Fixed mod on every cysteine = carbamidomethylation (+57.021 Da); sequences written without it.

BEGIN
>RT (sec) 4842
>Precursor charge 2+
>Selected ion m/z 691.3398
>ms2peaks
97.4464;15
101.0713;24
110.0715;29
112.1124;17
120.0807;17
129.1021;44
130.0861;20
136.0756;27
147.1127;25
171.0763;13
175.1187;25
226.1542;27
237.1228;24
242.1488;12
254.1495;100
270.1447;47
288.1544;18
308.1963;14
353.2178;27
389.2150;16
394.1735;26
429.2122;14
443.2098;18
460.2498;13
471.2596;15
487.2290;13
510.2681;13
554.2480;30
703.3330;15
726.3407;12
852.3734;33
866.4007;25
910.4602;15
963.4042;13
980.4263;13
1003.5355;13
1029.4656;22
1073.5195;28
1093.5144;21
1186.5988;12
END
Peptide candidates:
#1 (+26)-INVYYNEAAGNK - 80%
Assigned peaks: 112.11 -> a1, 129.10 -> y1-H2O, 130.09 -> y1-NH3, 136.08 -> imm(Y), 147.11 -> y1, 226.15 -> a2, 237.12 -> b2-NH3, 254.15 -> b2, 353.22 -> b3, 389.22 -> y4, 460.25 -> y5, 703.33 -> y7, 866.40 -> y8, 1029.47 -> y9

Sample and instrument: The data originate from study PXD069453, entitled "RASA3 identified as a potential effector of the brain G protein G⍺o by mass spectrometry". The origin of the sample is Mus musculus. Sample details: material: whole brain lysate immunoprecipitate; treatment: anti-Gαo IP, GDP; dose: 100 µM nucleotide; extract: gel plug in-gel tryptic digest. Protease used: trypsin. Mass spectrometer Q Exactive Plus, fragmentation HCD.